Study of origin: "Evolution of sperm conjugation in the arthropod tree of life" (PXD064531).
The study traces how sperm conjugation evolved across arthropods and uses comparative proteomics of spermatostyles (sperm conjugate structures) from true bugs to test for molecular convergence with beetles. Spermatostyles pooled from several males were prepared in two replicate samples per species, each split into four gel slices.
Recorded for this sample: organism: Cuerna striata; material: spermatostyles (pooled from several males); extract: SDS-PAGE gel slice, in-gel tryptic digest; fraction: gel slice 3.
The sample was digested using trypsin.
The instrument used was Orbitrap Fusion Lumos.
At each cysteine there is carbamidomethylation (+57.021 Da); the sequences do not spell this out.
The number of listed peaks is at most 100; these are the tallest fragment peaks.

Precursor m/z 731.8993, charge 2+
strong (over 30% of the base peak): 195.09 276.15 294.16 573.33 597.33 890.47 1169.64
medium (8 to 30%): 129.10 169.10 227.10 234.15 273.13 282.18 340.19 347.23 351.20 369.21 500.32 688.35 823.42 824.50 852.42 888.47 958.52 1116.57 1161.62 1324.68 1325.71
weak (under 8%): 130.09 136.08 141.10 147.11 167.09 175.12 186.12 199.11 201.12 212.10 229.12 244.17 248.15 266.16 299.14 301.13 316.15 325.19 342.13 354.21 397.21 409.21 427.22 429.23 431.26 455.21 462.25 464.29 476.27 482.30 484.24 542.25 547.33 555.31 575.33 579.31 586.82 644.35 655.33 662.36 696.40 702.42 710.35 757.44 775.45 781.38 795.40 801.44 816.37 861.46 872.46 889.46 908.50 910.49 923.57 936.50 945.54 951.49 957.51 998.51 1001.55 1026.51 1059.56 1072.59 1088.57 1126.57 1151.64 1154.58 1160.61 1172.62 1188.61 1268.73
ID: HGVPALSIDPEISK (prob. 99%)
PTMs: none
Theoretical neutral mass: 1461.7827 Da
Error: +0.9 ppm
Matched intensity: 70%
Bond coverage: 12 of 13
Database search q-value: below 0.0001
Neutral mass: 1461.784 Da
Order not shown by the fragments: H1-G2
Ions assigned:
| m/z | ion |
|---|---|
| 130.09 | y1-NH3 |
| 141.10 | internal-PA-CO |
| 147.11 | y1 |
| 167.09 | a2 |
| 169.10 | internal-PA |
| 195.09 | b2 |
| 199.11 | internal-PE-CO |
| 201.12 | internal-LS |
| 227.10 | internal-PE |
| 229.12 | internal-ID |
| 234.15 | y2 |
| 266.16 | a3 |
| 276.15 | b3-H2O |
| 282.18 | internal-PAL |
| 294.16 | b3 |
| 316.15 | internal-SID |
| 325.19 | internal-GVPA |
| 340.19 | internal-PEI |
| 342.13 | internal-DPE |
| 347.23 | y3 |
| 369.21 | internal-PALS |
| 427.22 | internal-PEIS |
| 429.23 | internal-LSID |
| 455.21 | internal-IDPE |
| 462.25 | b5 |
| 476.27 | y4 |
| 482.30 | internal-PALSI |
| 547.33 | a6 |
| 555.31 | y5-H2O |
| 573.33 | y5 |
| 575.33 | b6 |
| 597.33 | internal-PALSID |
| 644.35 | b7-H2O |
| 662.36 | b7 |
| 688.35 | y6 |
| 757.44 | b8-H2O |
| 775.45 | b8 |
| 801.44 | y7 |
| 872.46 | b9-H2O |
| 888.47 | y8 |
| 890.47 | b9 |
| 1001.55 | y9 |
| 1072.59 | y10 |
| 1088.57 | a11 |
| 1116.57 | b11 |
| 1151.64 | y11-H2O |
| 1169.64 | y11 |